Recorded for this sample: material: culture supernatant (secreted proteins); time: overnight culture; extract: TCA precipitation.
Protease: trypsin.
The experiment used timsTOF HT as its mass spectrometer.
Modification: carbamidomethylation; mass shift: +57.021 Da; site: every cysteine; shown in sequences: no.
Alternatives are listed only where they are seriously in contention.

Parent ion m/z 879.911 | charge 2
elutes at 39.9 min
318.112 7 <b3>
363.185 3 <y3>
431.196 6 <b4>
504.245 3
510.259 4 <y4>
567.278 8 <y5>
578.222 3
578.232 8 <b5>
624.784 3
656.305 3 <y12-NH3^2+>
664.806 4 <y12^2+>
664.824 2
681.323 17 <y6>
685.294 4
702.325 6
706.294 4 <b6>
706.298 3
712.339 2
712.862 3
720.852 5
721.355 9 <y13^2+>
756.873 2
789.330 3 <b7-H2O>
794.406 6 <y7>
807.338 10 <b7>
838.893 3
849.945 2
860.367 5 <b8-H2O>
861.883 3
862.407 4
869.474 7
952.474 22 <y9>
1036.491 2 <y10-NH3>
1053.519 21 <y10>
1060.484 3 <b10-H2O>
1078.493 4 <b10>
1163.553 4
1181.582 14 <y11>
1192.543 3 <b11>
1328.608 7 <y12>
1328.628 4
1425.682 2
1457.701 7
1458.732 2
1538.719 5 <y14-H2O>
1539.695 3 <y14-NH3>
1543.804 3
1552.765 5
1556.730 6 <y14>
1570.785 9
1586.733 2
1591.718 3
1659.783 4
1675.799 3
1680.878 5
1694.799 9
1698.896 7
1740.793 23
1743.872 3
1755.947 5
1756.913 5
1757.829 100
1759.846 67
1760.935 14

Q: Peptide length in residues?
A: It contains 16 residues.

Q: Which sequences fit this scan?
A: AMDLM[Oxidation]QTASLNGFDTK (99%)

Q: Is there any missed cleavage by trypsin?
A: No missed sites.

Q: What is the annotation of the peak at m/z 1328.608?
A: m/z 1328.608 is identified as y12, representing the last 12 residues (MQTASLNGFDTK), charge 1+.

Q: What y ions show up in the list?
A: y3, y4, y5, y6, y7, y9, y10, y11, y12, y13 and y14.